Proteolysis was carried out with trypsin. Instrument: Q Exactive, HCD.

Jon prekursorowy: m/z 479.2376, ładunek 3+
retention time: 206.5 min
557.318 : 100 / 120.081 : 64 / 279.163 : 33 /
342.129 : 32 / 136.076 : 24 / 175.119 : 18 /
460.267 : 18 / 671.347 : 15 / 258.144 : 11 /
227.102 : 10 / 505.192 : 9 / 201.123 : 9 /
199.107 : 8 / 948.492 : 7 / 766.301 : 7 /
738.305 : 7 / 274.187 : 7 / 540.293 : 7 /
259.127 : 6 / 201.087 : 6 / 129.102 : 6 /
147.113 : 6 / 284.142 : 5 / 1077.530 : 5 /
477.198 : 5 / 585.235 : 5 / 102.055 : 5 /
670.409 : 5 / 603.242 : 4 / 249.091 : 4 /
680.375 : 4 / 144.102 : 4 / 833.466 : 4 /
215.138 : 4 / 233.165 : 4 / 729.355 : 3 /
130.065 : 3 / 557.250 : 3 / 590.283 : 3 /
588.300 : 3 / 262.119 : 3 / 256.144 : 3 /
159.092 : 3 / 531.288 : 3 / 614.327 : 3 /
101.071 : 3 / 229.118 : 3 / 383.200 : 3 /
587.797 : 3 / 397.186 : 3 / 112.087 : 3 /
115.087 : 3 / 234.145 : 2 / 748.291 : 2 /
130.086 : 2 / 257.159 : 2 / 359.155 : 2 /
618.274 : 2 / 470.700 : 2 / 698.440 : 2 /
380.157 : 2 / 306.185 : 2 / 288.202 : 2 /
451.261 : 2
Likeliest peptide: GGFPEDYLPWVR
Certainty: 0.99
Not ruled out: n/a
Formula: C69H94N16O18
Monoisotopic mass: 1434.6932 Da
Mass error: -1.6 ppm
Intensity explained: 75%
Cleavages seen: 9 of 11
Order taken from the database: G1-F3
Assigned peaks:
m/z 557.318: y4
m/z 120.081: Imm-F
m/z 279.163: y4 2+
m/z 342.129: internal-PED
m/z 136.076: Imm-Y
m/z 175.119: y1
m/z 460.267: y3
m/z 227.102: internal-PE
m/z 505.192: internal-PEDY
m/z 199.107: internal-PE-CO
m/z 948.492: y7
m/z 766.301: b7
m/z 738.305: a7
m/z 274.187: y2
m/z 540.293: y4-NH3
m/z 284.142: internal-PW
m/z 1077.530: y8
m/z 585.235: b6-H2O
m/z 102.055: Imm-E
m/z 670.409: y5
m/z 603.242: b6
m/z 833.466: y6
m/z 588.300: y9 2+ 13C
m/z 262.119: b3
m/z 256.144: internal-PW-CO
m/z 159.092: Imm-W
m/z 587.797: y9 2+
m/z 112.087: Imm-R-NH3
m/z 748.291: b7-H2O
m/z 257.159: y2-NH3
m/z 618.274: internal-PEDYL